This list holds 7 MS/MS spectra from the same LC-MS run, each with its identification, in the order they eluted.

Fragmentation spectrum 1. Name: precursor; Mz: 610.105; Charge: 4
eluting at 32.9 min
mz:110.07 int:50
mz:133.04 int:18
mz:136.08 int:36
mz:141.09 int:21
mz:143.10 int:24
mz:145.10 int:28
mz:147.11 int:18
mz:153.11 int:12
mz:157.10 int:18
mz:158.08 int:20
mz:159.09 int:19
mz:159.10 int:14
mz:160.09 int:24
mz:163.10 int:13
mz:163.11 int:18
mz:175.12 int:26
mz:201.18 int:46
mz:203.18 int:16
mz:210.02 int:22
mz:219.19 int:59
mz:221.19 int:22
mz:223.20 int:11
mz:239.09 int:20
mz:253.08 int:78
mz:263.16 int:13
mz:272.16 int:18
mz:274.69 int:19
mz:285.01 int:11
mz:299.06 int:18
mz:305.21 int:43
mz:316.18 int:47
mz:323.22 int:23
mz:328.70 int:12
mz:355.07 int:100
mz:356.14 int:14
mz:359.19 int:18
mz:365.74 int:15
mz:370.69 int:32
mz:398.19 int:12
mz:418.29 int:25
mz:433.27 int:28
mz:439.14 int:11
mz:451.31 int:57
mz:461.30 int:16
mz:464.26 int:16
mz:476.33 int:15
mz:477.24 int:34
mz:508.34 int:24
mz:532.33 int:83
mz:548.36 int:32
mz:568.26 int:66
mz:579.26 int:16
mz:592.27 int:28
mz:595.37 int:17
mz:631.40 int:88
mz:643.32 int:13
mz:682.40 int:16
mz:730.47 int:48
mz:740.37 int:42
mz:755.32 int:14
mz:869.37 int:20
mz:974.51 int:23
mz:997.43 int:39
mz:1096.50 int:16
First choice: [+304.2054]-HTLYPK[+304.2054]PEEWPK[+304.2054]
How sure: 90%
Calculated monoisotopic mass: 2436.3933 Da | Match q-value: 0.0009
Fragment matches: {"110.07": "imm(H)", "136.08": "imm(Y)", "159.09": "imm(W)", "263.16": "b2-H2O++", "272.16": "b2++", "274.69": "y2++", "305.21": "tag ion", "328.70": "b3++", "451.31": "y1+", "548.36": "y2+"}

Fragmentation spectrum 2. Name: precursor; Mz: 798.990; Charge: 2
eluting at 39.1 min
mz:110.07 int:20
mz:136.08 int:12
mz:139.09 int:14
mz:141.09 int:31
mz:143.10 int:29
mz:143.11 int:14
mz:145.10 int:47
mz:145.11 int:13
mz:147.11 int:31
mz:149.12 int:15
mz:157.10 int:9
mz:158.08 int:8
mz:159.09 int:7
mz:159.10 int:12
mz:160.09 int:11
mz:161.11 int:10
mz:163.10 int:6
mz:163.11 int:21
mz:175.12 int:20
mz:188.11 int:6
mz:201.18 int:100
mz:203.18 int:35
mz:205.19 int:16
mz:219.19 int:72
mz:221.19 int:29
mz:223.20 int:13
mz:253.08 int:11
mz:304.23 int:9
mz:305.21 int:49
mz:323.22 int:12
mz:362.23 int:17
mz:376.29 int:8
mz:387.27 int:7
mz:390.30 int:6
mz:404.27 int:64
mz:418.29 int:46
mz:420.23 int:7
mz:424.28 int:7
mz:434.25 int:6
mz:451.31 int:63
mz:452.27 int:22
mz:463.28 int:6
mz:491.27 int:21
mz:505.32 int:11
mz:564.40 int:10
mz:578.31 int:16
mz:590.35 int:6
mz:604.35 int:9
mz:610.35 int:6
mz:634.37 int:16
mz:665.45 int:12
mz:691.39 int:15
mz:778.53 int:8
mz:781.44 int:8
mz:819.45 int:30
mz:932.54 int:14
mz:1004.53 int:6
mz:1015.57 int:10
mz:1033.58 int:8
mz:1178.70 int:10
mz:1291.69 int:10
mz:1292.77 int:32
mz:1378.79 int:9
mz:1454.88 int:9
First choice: [+304.2054]-GESLQLTLK[+304.2054]
How sure: 99%
Calculated monoisotopic mass: 1595.9708 Da | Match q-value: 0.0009
Fragment matches: {"362.23": "b1+", "451.31": "y1+", "463.28": "a2+", "491.27": "b2+", "564.40": "y2+", "578.31": "b3+", "665.45": "y3+", "691.39": "b4+", "778.53": "y4+", "819.45": "b5+", "932.54": "b6+", "1015.57": "b7-H2O+", "1033.58": "b7+"}

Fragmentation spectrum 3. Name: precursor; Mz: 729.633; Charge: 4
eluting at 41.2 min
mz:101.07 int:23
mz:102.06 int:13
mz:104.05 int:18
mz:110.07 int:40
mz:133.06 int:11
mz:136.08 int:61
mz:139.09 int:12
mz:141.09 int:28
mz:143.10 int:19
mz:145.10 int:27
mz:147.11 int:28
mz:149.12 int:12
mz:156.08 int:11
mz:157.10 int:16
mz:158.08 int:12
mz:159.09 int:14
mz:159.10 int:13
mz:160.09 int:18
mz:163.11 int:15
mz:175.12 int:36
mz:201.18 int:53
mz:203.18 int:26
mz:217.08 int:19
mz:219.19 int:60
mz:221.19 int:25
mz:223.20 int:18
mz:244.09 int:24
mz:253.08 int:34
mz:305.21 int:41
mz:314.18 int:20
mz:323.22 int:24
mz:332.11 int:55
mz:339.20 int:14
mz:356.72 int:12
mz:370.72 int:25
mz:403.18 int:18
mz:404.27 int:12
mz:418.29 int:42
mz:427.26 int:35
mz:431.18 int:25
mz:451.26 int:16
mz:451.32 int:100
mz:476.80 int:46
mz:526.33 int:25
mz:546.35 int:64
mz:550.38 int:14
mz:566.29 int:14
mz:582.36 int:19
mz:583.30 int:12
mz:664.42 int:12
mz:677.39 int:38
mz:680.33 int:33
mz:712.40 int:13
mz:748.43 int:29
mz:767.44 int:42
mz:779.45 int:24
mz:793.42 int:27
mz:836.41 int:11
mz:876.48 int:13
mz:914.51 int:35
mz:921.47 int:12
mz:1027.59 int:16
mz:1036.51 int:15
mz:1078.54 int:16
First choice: [+304.2054]-GAHGIIVVYDTTDQESFNNVK[+304.2054]
How sure: 90%
Calculated monoisotopic mass: 2914.5286 Da | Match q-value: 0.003
Fragment matches: {"101.07": "imm(Q)", "102.06": "imm(E)", "110.07": "imm(H)", "136.08": "imm(Y)", "314.18": "b4++", "370.72": "b5++", "427.26": "b6++", "451.32": "y1+", "476.80": "b7++", "526.33": "b8++", "550.38": "y2+", "664.42": "y3+"}

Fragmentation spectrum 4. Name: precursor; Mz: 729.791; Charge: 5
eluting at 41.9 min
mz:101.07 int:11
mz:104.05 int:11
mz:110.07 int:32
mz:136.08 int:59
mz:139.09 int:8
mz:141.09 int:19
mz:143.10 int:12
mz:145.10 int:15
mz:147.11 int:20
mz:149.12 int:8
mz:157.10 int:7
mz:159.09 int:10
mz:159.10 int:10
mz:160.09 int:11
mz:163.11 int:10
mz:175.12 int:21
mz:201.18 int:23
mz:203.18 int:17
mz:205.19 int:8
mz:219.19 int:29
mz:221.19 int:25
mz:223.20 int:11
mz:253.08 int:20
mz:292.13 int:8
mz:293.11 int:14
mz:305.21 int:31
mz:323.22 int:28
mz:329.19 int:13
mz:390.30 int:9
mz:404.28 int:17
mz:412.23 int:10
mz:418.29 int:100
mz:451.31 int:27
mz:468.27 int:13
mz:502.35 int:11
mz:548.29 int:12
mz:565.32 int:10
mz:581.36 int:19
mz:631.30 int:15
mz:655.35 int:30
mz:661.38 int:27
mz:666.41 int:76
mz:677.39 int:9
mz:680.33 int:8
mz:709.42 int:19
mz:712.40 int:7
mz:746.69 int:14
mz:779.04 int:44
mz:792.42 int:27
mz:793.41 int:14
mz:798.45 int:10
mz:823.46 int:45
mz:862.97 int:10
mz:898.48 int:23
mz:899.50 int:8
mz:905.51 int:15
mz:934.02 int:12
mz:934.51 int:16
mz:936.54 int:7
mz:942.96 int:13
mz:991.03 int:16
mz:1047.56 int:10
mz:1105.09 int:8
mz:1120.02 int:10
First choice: [+304.2054]-IYQNIQDGSLDLNAAESGVQHK[+304.2054]PTQPGR
How sure: 99%
Calculated monoisotopic mass: 3643.9168 Da | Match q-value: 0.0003
Fragment matches: {"101.07": "imm(Q)", "110.07": "imm(H)", "136.08": "imm(Y)", "175.12": "y1+", "329.19": "y3+", "390.30": "a1+", "418.29": "b1+", "581.36": "b2+", "655.35": "y6+", "709.42": "b3+", "798.45": "y12++", "823.46": "b4+", "862.97": "y13++", "898.48": "y14++", "934.02": "y15++", "936.54": "b5+", "991.03": "y16++", "1047.56": "y17++", "1105.09": "y18++"}

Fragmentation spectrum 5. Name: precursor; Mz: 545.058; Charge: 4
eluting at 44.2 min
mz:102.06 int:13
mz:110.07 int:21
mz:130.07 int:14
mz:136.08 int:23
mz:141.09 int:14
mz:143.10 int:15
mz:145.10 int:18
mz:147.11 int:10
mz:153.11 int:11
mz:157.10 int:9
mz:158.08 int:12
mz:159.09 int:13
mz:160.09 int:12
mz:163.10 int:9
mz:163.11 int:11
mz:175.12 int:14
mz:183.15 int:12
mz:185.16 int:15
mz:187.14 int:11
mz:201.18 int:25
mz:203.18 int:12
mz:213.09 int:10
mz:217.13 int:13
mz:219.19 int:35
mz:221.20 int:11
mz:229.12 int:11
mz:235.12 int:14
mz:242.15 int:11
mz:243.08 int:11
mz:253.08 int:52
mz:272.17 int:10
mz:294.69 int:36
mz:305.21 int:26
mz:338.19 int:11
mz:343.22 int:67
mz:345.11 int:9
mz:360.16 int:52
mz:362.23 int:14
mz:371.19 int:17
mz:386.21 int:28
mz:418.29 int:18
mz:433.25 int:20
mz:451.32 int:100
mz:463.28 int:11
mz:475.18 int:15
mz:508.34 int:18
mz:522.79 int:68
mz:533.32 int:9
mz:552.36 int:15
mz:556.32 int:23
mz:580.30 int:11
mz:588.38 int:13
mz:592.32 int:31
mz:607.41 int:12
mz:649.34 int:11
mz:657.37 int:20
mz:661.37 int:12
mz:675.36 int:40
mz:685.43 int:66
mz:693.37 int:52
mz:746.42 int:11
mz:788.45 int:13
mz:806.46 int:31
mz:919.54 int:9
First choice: [+304.2054]-GTETIIVDPFDPHK[+304.2054]
How sure: 99%
Calculated monoisotopic mass: 2176.1989 Da | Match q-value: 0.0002
Fragment matches: {"102.06": "imm(E)", "110.07": "imm(H)", "213.09": "internal DP", "235.12": "internal PH", "294.69": "y2++", "343.22": "y3++", "360.16": "internal DPF", "362.23": "b1+", "451.32": "y1+", "463.28": "b2+", "475.18": "internal DPFD", "522.79": "y6++", "588.38": "y2+", "592.32": "b3+", "675.36": "b4-H2O+", "685.43": "y3+", "693.37": "b4+", "788.45": "b5-H2O+", "806.46": "b5+", "919.54": "b6+"}

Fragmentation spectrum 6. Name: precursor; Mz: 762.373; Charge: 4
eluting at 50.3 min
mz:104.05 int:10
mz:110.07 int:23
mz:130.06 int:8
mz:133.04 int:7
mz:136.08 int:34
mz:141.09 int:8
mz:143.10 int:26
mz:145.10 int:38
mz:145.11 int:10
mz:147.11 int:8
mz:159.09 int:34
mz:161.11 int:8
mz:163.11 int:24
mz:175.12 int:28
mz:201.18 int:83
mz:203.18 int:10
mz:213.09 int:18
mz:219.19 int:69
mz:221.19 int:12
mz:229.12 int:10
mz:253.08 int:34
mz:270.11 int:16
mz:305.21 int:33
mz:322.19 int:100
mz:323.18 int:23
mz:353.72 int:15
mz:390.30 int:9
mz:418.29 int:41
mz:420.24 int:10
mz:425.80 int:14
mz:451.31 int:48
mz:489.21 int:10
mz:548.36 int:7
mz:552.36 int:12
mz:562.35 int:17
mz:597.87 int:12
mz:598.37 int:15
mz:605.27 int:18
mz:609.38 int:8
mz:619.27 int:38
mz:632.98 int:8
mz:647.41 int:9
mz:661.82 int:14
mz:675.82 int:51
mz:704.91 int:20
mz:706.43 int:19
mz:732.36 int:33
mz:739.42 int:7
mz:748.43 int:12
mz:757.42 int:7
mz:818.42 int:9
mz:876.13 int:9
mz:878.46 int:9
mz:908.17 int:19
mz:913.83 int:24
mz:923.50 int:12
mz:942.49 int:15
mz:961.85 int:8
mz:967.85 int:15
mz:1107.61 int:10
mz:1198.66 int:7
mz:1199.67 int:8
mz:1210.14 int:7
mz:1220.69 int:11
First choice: [+304.2054]-DM[+15.9949]HGESPYLIMFGPDIC[+57.0215]GPGTK[+304.2054]
How sure: 90%
Calculated monoisotopic mass: 3045.4860 Da | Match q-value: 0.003
Fragment matches: {"104.05": "imm(M)", "110.07": "imm(H)", "133.04": "imm(C(cam))", "136.08": "imm(Y)", "270.11": "internal GPD", "305.21": "tag ion", "353.72": "y4++", "420.24": "b1+", "451.31": "y1+", "489.21": "b6++", "552.36": "y2+", "609.38": "y3+", "619.27": "b8++", "675.82": "b9++", "706.43": "y4+", "732.36": "b10++", "923.50": "y6+"}

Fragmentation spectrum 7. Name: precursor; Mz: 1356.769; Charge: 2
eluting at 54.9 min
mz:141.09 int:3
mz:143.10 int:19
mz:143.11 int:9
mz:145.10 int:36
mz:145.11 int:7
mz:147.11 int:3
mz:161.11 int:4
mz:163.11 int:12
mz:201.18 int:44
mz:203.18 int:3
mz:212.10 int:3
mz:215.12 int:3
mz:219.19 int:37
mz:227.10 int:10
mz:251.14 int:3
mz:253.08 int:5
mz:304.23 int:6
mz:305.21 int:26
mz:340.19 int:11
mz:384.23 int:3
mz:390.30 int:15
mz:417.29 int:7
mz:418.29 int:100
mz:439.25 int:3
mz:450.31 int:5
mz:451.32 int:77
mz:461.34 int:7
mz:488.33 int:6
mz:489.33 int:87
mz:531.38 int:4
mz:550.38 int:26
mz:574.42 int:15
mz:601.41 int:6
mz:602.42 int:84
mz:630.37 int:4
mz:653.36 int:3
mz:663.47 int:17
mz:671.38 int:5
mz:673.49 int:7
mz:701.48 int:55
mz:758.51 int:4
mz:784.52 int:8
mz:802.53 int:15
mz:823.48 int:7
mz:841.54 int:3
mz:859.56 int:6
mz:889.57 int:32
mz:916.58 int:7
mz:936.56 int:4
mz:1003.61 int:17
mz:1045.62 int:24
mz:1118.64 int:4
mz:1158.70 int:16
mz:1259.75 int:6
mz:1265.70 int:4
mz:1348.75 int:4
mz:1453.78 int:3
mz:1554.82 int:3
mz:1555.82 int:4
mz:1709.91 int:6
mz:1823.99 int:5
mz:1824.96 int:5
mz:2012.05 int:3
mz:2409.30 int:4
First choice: [+304.2054]-LALVTGGEITSTFDNPELVK[+304.2054]
How sure: 99%
Calculated monoisotopic mass: 2711.5207 Da | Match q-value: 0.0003
Fragment matches: {"212.10": "internal NP", "227.10": "internal PE", "305.21": "tag ion", "340.19": "internal PEL", "390.30": "a1+", "418.29": "b1+", "439.25": "internal PELV", "451.32": "y1+", "461.34": "a2+", "489.33": "b2+", "550.38": "y2+", "574.42": "a3+", "602.42": "b3+", "663.47": "y3+", "673.49": "a4+", "701.48": "b4+", "784.52": "b5-H2O+", "802.53": "b5+", "841.54": "b6-H2O+", "859.56": "b6+", "889.57": "y5+", "916.58": "b7+", "1003.61": "y6+", "1045.62": "b8+", "1118.64": "y7+", "1158.70": "b9+", "1259.75": "b10+", "1265.70": "y8+", "1348.75": "y9-H2O+", "1453.78": "y10+", "1554.82": "y11+", "1555.82": "y11+ isotope", "1709.91": "b14+", "2012.05": "y16+"}

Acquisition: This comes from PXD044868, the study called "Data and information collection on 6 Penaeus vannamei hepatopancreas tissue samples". The sample was taken from Penaeus vannamei. Recorded for this sample: material: hepatopancreas; treatment: white spot syndrome virus infection; time: 12 h post infection. Cleaved with trypsin. Data acquired on Q Exactive HF.